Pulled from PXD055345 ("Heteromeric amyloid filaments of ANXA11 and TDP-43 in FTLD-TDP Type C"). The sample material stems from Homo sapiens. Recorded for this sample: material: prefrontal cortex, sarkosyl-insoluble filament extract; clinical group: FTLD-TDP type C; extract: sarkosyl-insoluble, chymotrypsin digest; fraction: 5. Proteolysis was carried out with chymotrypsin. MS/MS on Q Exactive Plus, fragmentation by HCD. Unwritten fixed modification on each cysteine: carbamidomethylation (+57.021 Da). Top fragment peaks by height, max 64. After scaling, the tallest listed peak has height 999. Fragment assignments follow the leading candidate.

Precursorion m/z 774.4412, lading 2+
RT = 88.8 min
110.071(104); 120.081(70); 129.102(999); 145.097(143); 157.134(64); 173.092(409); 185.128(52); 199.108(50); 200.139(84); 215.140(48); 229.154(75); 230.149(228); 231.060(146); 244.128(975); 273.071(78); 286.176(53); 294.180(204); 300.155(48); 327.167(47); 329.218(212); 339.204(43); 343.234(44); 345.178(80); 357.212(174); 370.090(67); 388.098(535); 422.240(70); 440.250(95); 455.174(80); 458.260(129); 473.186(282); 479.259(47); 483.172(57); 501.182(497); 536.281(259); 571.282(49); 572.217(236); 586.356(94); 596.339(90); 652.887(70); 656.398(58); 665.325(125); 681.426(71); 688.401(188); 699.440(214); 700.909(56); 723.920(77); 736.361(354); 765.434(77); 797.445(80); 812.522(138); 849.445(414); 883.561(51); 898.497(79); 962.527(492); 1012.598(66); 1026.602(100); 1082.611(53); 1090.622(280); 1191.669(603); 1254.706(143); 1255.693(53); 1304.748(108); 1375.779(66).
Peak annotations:
294.180 → y2 +KF
422.240 → y4 +GA
479.259 → y5 +G
536.281 → y6 +G
665.325 → y7 +E
736.361 → y8 +A
849.445 → y9 +L
962.527 → y10 +I
1090.622 → y11 +K
1191.669 → y12 +T
596.339 → y12^2+
1304.748 → y13 +I
652.887 → y13^2+
1375.779 → y14 +A
688.401 → y14^2+
723.920 → y15^2+ +A
173.092 → b2 +TA
244.128 → b3 +A
357.212 → b4 +I
458.260 → b5 +T
586.356 → b6 +K
699.440 → b7 +I
812.522 → b8 +L
883.561 → b9 +A
1012.598 → b10 +E
1254.706 → b14
339.204 → b4-H2O
440.250 → b5-H2O
681.426 → b7-H2O
145.097 → a2
329.218 → a4
765.434 → precursor-H2O^2+
157.134 → int. AI-CO
185.128 → int. AI
200.139 → int. AK
215.140 → int. IT
230.149 → int. TK
286.176 → int. AIT
343.234 → int. ITK
120.081 → immonium F
Top hit: TAAITKILAEGGGAKF [very strong, 99%]
Molecular formula: C70H118N18O21
Monoisotopic mass: 1546.8719 Da
Precursor mass error: -2.6 ppm
Matched intensity: 65%
Bond coverage: 13 of 15
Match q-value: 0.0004
From protein: Elongation factor Tu, mitochondrial (TUFM, P49411)
Observed mass: 1546.868 Da
Residues whose order the peaks leave open: G13-A14, K15-F16